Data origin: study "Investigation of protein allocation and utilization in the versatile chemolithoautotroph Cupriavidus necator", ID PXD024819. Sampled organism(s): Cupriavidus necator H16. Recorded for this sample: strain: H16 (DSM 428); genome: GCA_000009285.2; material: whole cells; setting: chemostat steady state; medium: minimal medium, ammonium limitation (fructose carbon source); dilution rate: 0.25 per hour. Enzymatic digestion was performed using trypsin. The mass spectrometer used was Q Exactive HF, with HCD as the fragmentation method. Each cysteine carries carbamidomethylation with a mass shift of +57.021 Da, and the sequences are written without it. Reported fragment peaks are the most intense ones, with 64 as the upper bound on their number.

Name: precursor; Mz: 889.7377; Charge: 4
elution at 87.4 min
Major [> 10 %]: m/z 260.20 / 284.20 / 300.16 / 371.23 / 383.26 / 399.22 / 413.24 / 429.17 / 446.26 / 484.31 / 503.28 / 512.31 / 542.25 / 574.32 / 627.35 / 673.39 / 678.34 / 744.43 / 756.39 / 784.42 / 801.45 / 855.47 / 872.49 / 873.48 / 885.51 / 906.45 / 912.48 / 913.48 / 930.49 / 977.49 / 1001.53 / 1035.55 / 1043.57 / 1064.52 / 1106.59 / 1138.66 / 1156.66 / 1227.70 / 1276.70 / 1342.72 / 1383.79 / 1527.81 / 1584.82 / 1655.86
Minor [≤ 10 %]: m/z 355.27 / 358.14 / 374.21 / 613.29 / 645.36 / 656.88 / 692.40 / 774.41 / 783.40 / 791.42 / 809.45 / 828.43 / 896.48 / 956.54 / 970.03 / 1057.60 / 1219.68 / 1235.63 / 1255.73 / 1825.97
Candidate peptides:
* GLIVEPYLATVVGAYALGLAGGQDALLEQVAGGELK (confidence 99%)
Molecular formula: C162H263N39O50
Precursor mass error: -0.5 ppm
Intensity explained: 77%
Precursor neutral mass: 3554.922 Da
Assigned peaks: 930.49 y9 | 1043.57 y10 | 574.32 y6 | 284.20 b3 | 503.28 y5 | 1156.66 b11 | 801.45 y8 | 512.31 b5 | 673.39 y7 | 1584.82 y16 | 383.26 b4 | 1342.72 y13 | 1227.70 y12 | 260.20 y2 | 413.24 int DALL | 1655.86 y17 | 484.31 a5 | 1383.79 b14 | 913.48 y19++ | 784.42 y8-NH3 | 446.26 y4 | 300.16 int DAL | 885.51 b8 | 912.48 y9-H2O | 1527.81 y15 | 1138.66 b11-H2O | 371.23 y3-H2O | 828.43 y17++ | 970.03 y20++ | 355.27 a4 | 1825.97 y19 | 956.54 b9 | 1057.60 b10 | 645.36 int PYLATV | 1255.73 b12 | 358.14 int GGQD | 374.21 int PYL